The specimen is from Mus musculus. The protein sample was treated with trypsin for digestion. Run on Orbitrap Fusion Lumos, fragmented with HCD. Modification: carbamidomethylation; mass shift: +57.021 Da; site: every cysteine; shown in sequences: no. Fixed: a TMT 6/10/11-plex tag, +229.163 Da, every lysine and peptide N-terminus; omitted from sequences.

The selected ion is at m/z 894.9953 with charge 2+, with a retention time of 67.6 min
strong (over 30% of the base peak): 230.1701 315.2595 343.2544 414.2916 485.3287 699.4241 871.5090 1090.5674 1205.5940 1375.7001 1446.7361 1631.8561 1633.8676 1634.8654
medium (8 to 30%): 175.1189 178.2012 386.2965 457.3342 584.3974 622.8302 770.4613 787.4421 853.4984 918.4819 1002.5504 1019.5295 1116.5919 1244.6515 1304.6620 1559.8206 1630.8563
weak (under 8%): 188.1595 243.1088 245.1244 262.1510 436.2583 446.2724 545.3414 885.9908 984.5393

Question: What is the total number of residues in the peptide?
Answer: 15 residues.

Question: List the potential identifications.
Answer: LAAVDATMNQVLASR [0.99]

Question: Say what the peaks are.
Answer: 175.1189: y(1), 230.1701: whole tag, 243.1088: internal NQ, 245.1244: y(2)-NH3, 262.1510: y(2), 315.2595: a(1), 343.2544: b(1), 386.2965: a(2), 414.2916: b(2), 446.2724: y(4), 457.3342: a(3), 485.3287: b(3), 545.3414: y(5), 584.3974: b(4), 699.4241: b(5), 770.4613: b(6), 787.4421: y(7), 853.4984: b(7)-H2O, 871.5090: b(7), 885.9908: p-H2O^2, 918.4819: y(8), 984.5393: b(8)-H2O, 1002.5504: b(8), 1019.5295: y(9), 1090.5674: y(10), 1116.5919: b(9), 1205.5940: y(11), 1244.6515: b(10), 1304.6620: y(12), 1375.7001: y(13), 1446.7361: y(14)

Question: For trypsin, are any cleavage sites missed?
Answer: No site was missed.

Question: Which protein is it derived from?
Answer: Protein disulfide-isomerase A6 (Pdia6, Q3TML0), residues 222 to 236.